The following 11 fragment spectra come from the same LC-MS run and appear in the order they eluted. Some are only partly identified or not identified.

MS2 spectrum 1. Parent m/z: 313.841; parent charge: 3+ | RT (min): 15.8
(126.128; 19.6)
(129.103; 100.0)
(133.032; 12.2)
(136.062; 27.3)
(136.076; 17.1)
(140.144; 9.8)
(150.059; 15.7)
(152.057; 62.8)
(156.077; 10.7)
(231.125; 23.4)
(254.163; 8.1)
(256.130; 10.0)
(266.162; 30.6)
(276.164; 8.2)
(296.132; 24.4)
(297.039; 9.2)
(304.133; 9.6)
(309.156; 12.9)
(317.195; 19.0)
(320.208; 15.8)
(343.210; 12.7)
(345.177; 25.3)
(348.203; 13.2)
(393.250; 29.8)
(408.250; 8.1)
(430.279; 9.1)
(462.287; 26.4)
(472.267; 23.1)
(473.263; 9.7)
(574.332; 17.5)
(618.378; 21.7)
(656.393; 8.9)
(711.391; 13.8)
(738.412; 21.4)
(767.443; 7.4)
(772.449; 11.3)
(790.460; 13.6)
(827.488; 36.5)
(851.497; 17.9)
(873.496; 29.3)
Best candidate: ELKHKPGM
Confidence in the match: 80%
Other contenders: none
Peak assignments:
| m/z | ion |
|---|---|
| 150.059 | y1 +M |
| 304.133 | y3 +PG |
| 790.460 | b7 |
| 618.378 | b5-H2O |
| 772.449 | b7-H2O |

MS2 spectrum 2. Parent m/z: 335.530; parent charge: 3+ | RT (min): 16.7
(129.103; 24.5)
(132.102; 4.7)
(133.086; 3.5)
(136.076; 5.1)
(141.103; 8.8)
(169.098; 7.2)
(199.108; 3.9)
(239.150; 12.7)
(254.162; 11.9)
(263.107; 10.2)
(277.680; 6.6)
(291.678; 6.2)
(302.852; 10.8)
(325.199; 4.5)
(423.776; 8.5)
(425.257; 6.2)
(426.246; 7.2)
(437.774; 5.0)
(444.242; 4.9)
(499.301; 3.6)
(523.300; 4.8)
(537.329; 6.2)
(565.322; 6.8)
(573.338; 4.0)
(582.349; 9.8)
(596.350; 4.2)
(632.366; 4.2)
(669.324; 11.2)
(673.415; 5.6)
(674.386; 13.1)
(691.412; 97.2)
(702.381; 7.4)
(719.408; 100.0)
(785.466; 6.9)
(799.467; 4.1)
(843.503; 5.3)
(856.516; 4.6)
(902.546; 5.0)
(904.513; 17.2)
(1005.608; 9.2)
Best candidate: RPRTAHPAV
Confidence in the match: 90%
Other contenders: none
Theoretical neutral mass: 1003.5675 Da
Intensity explained: 51%
Peak assignments:
| m/z | ion |
|---|---|
| 254.162 | b2 +RP |
| 582.349 | b5 +RTA |
| 291.678 | b5²⁺ |
| 719.408 | b6 +H |
| 565.322 | b5-NH3 |
| 702.381 | b6-NH3 |
| 691.412 | a6 |
| 426.246 | internal PRTA |

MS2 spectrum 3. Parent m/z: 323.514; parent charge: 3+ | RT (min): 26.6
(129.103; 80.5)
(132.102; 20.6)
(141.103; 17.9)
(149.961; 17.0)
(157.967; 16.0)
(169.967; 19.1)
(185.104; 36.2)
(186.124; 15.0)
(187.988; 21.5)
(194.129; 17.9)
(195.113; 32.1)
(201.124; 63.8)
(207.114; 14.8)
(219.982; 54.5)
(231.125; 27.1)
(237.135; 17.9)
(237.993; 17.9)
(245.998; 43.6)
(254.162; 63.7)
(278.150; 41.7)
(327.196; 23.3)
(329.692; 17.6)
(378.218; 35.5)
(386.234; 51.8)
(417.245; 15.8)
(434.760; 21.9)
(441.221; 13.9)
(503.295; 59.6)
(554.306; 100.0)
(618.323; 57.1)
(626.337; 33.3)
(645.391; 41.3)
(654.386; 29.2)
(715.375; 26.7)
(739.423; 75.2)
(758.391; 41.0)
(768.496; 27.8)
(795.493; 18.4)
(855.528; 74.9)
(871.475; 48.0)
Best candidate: PRPDGGRTL
Confidence in the match: 99%
Other contenders: none
Theoretical neutral mass: 967.5199 Da
Intensity explained: 21%
Peak assignments:
| m/z | ion |
|---|---|
| 132.102 | y1 +L |
| 503.295 | y5 |
| 618.323 | y6 +D |
| 715.375 | y7 +P |
| 871.475 | y8 +R |
| 254.162 | b2 +PR |
| 186.124 | y3-H2O²⁺ |
| 237.135 | b2-NH3 |

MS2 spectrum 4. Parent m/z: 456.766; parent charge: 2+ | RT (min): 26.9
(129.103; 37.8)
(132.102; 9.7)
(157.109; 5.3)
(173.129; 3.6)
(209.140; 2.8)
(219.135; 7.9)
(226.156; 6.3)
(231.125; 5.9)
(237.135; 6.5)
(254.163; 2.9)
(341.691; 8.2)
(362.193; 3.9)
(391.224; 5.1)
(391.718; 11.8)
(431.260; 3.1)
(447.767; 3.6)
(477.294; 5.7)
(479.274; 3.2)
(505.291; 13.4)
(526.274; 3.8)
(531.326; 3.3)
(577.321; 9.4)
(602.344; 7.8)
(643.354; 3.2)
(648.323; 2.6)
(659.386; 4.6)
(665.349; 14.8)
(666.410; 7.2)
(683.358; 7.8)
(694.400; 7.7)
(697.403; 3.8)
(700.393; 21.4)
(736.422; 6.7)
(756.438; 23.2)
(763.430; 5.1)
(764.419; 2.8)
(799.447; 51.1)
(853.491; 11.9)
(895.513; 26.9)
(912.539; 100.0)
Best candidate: RPSGPSKAL
Confidence in the match: 45%
Other contenders: RPPKTNSL (prob. 25%)
Another sequence also explains some of the peaks.
Peak assignments for the leading candidate:
| m/z | ion |
|---|---|
| 132.102 | y1 +L |
| 756.438 | y8 |
| 254.163 | b2 +RP |
| 391.224 | b8²⁺ |
| 237.135 | b2-NH3 |
| 763.430 | b8-H2O |
| 764.419 | b8-NH3 |
| 447.767 | precursor-H2O²⁺ |

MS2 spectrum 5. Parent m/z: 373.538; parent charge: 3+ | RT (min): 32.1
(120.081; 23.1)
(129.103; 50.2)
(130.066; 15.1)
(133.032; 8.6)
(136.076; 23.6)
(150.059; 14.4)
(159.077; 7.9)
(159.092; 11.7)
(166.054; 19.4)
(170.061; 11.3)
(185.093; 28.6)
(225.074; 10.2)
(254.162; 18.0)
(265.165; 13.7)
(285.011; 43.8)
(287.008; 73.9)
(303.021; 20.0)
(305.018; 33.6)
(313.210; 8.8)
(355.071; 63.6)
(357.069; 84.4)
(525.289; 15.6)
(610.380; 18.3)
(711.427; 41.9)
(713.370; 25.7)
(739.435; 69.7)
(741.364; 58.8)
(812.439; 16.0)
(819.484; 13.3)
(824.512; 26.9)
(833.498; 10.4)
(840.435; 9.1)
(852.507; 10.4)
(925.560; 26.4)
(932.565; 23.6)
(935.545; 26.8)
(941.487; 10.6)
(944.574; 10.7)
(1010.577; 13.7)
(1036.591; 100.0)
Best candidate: RPLSREITM[Oxidation]
Confidence in the match: 90%
Other contenders: none
Theoretical neutral mass: 1117.5914 Da
Intensity explained: 11%
Peak assignments:
| m/z | ion |
|---|---|
| 166.054 | y1 +M[Oxidation] |
| 254.162 | b2 +RP |
| 610.380 | b5 +LSR |
| 852.507 | b7 +EI |
| 935.545 | b8-H2O |
| 824.512 | a7 |

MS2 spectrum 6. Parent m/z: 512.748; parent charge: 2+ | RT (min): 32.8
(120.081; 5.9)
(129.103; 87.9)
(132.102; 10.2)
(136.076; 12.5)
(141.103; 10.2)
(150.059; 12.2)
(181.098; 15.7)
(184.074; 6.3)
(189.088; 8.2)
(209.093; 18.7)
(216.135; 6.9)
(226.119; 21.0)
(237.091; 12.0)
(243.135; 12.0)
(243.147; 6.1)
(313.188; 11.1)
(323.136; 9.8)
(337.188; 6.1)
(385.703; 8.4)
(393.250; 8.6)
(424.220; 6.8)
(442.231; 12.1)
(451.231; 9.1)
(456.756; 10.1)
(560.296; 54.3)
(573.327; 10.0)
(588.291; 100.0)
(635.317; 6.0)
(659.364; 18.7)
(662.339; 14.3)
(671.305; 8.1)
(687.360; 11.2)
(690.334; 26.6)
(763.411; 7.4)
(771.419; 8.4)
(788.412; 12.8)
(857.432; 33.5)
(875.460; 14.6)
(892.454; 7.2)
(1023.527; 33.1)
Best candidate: [Gln->pyro-Glu]-QPKGGHVTSM
Confidence in the match: 99%
Other contenders: none
Theoretical neutral mass: 1023.4808 Da
Intensity explained: 49%
Peak assignments:
| m/z | ion |
|---|---|
| 150.059 | y1 +M |
| 237.091 | y2 +S |
| 209.093 | b2 +[Gln->pyro-Glu]-QP |
| 337.188 | b3 +K |
| 451.231 | b5 +GG |
| 226.119 | b5²⁺ |
| 588.291 | b6 +H |
| 687.360 | b7 +V |
| 788.412 | b8 +T |
| 385.703 | b8-H2O²⁺ |
| 857.432 | b9-H2O |
| 181.098 | a2 |
| 560.296 | a6 |
| 659.364 | a7 |
| 243.147 | internal KGG |

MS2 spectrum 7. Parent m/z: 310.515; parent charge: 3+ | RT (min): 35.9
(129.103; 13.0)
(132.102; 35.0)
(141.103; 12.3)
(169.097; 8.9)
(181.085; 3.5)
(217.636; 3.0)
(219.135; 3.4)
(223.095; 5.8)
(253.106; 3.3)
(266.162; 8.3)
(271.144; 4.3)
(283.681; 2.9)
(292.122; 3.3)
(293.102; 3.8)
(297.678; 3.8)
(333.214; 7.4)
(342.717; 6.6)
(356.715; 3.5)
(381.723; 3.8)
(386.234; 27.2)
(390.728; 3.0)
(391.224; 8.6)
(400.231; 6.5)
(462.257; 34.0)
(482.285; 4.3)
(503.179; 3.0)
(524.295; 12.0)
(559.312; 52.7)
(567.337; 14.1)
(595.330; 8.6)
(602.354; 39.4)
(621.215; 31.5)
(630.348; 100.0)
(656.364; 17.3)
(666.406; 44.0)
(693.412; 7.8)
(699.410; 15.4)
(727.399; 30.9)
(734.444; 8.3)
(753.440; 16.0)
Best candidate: APHRPAPAL
Confidence in the match: 99%
Other contenders: none
Theoretical neutral mass: 928.5243 Da
Intensity explained: 56%
Peak assignments:
| m/z | ion |
|---|---|
| 132.102 | y1 +L |
| 169.097 | b2 +AP |
| 462.257 | b4 +HR |
| 559.312 | b5 +P |
| 630.348 | b6 +A |
| 727.399 | b7 +P |
| 141.103 | a2 |
| 602.354 | a6 |
| 699.410 | a7 |
| 656.364 | internal PHRPAP |

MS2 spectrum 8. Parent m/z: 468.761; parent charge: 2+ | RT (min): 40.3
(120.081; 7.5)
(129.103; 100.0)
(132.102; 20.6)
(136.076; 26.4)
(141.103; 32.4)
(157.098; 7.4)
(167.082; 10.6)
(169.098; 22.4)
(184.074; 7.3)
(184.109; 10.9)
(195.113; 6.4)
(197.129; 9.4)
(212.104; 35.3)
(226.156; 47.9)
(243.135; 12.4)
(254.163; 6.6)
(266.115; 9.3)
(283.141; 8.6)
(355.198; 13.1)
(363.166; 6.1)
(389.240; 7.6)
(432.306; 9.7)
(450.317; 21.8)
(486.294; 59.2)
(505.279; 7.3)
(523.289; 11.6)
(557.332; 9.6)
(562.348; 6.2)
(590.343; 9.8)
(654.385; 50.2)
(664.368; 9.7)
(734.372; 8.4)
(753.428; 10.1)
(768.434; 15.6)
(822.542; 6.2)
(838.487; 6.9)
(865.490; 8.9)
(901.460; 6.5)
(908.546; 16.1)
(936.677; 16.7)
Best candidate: APNPAPKEL
Confidence in the match: 99%
Other contenders: none
Theoretical neutral mass: 935.5076 Da
Intensity explained: 40%
Peak assignments:
| m/z | ion |
|---|---|
| 132.102 | y1 +L |
| 389.240 | y3 +KE |
| 486.294 | y4 +P |
| 557.332 | y5 +A |
| 654.385 | y6 +P |
| 768.434 | y7 +N |
| 169.098 | b2 +AP |
| 283.141 | b3 +N |
| 243.135 | y2-H2O |
| 266.115 | b3-NH3 |
| 363.166 | b4-NH3 |
| 141.103 | a2 |
| 355.198 | internal PKE |
| 523.289 | internal PAPKE |

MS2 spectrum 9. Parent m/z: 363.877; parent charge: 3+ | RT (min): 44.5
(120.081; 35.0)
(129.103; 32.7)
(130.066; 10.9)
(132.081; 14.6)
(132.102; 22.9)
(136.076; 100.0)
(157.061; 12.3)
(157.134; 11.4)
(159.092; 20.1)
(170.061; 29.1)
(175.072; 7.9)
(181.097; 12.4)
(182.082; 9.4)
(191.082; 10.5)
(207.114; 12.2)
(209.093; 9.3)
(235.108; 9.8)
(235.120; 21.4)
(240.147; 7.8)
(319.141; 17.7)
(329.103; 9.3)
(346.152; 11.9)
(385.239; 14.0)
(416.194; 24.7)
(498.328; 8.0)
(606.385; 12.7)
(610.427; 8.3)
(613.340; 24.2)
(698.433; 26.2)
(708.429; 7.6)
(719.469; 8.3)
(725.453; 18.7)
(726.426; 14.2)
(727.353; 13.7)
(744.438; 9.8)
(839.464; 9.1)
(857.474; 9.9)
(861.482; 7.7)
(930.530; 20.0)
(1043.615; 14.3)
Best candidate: [Gln->pyro-Glu]-QPHLRKNTL
Confidence in the match: 90%
Other contenders: none
Theoretical neutral mass: 1088.6091 Da
Intensity explained: 13%
Peak assignments:
| m/z | ion |
|---|---|
| 132.102 | y1 +L |
| 209.093 | b2 +[Gln->pyro-Glu]-QP |
| 346.152 | b3 +H |
| 857.474 | b7 |
| 191.082 | b2-H2O |
| 839.464 | b7-H2O |
| 181.097 | a2 |

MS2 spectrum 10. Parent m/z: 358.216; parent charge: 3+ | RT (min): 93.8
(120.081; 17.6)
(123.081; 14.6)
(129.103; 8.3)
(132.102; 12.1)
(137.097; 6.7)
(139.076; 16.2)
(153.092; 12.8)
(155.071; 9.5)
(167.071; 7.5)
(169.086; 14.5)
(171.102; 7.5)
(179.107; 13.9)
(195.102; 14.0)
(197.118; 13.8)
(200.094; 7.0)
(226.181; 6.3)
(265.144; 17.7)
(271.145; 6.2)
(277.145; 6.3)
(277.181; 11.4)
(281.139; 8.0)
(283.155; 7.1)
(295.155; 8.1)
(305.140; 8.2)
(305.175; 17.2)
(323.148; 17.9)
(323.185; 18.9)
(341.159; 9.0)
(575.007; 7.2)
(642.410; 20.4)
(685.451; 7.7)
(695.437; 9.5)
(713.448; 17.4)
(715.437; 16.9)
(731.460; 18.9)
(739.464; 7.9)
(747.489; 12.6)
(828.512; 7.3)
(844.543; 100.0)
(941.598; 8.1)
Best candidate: MPPLRFKAL
Confidence in the match: 99%
Other contenders: none
Theoretical neutral mass: 1071.6263 Da
Intensity explained: 36%
Peak assignments:
| m/z | ion |
|---|---|
| 132.102 | y1 +L |
| 747.489 | y6 |
| 844.543 | y7 +P |
| 941.598 | y8 +P |
| 642.410 | internal PLRFK |
| 713.448 | internal PLRFKA |
| 739.464 | internal PPLRFK |
| 120.081 | imm(F) |

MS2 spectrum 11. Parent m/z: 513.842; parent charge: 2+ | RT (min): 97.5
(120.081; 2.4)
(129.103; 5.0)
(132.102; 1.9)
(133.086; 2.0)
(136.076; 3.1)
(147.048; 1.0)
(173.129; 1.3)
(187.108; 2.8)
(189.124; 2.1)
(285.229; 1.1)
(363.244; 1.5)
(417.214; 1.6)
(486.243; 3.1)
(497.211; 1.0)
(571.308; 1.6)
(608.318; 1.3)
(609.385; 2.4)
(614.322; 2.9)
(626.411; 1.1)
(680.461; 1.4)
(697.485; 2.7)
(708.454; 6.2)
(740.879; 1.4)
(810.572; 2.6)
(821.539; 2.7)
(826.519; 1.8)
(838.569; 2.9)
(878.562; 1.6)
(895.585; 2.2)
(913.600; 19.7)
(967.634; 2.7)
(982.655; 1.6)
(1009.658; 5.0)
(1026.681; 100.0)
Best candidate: RVRTLVLGL
Confidence in the match: 90%
Other contenders: none
Theoretical neutral mass: 1025.6709 Da
Intensity explained: 66%
Peak assignments:
| m/z | ion |
|---|---|
| 132.102 | y1 +L |
| 189.124 | y2 +G |
| 626.411 | b5 |
| 363.244 | b6²⁺ +V |
| 838.569 | b7 +L |
| 895.585 | b8 +G |
| 609.385 | b5-NH3 |
| 708.454 | b6-NH3 |
| 821.539 | b7-NH3 |
| 878.562 | b8-NH3 |
| 810.572 | a7 |
| 1026.681 | precursor |

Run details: Species: Homo sapiens. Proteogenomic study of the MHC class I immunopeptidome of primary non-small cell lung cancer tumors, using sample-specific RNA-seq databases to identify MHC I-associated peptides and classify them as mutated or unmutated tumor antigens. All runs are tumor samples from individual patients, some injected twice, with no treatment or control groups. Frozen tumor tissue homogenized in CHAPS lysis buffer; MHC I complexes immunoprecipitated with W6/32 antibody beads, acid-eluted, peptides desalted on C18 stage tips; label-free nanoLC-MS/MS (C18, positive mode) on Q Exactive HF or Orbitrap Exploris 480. The sample: material: lung tumor tissue; clinical group: non-small cell lung carcinoma; extract: MHC class I immunoprecipitation (W6/32), eluted peptides. The peptides were not produced by a protease digestion step.